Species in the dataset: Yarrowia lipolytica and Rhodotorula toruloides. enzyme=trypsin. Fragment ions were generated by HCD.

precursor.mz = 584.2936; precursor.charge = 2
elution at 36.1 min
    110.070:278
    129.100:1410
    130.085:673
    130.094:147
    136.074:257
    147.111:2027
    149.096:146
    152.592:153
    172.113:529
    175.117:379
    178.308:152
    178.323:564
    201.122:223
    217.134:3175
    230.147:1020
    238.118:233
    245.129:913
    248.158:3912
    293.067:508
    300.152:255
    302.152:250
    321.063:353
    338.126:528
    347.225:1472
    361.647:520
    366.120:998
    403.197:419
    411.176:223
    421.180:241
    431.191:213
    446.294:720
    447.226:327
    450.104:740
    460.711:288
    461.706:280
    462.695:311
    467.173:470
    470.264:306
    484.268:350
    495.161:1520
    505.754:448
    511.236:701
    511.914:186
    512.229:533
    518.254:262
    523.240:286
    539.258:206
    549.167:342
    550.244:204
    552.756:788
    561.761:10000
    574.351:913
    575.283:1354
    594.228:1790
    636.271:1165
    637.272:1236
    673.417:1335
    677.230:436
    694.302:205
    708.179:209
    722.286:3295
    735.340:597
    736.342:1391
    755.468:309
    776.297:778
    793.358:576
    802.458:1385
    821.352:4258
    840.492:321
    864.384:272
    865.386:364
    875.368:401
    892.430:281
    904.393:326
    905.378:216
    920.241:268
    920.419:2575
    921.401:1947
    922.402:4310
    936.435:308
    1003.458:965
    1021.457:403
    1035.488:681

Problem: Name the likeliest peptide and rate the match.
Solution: C[+125.0477]HEVQVVTK [99%]

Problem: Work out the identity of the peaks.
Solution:
110.070	imm(H)
129.100	y1-H2O+
130.085	y1-NH3+
147.111	y1+
201.122	internal-VT
230.147	y2-H2O+
248.158	y2+
338.126	a2+
347.225	y3+
361.647	b5++
366.120	b2+
411.176	b6++
446.294	y4+
460.711	b7++
470.264	y8++
495.161	b3+
511.236	b8++
574.351	y5+
575.283	precursor-H2O++
594.228	b4+
673.417	y6+
722.286	b5+
793.358	a6+
802.458	y7+
821.352	b6+
892.430	a7+
920.419	b7+
1003.458	b8-H2O+
1021.457	b8+

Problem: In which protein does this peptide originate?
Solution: 3'-5' exonuclease domain-containing protein (AAT19DRAFT_14967, A0A2T0A9C9, Rhodotorula toruloides), residues 157 to 165.